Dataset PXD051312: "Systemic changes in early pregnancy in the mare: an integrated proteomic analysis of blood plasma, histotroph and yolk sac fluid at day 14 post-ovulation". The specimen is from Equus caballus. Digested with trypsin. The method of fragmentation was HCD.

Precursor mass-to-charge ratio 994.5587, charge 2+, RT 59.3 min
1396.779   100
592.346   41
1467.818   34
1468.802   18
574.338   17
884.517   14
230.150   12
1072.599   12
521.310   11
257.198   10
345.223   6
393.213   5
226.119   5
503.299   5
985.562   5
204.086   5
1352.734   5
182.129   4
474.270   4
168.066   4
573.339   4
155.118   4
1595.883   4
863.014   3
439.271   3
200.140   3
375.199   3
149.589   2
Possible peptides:
1. YTKKAPQVSTPTLVEIGR, 99%
Calculated monoisotopic mass: 1987.1102 Da
Precursor error: -3.7 ppm
Share of listed intensity explained: 86%
Bond coverage: 9 of 17
Organism: Equus caballus
Order not fixed by the main ion series: Y1-K3, P6-V8, P11-L13, I16-R18
Matched peaks:
200.140: KA internal
226.119: PQ internal
230.150: TK internal
257.198: KK internal
345.223: y3
375.199: b3-H2O
393.213: b3
474.270: y4
503.299: b4-H2O
521.310: b4
573.339: y5
574.338: b5-H2O
592.346: b5
884.517: y8
985.562: y9
1072.599: y10
1396.779: y13
1467.818: y14
1595.883: y15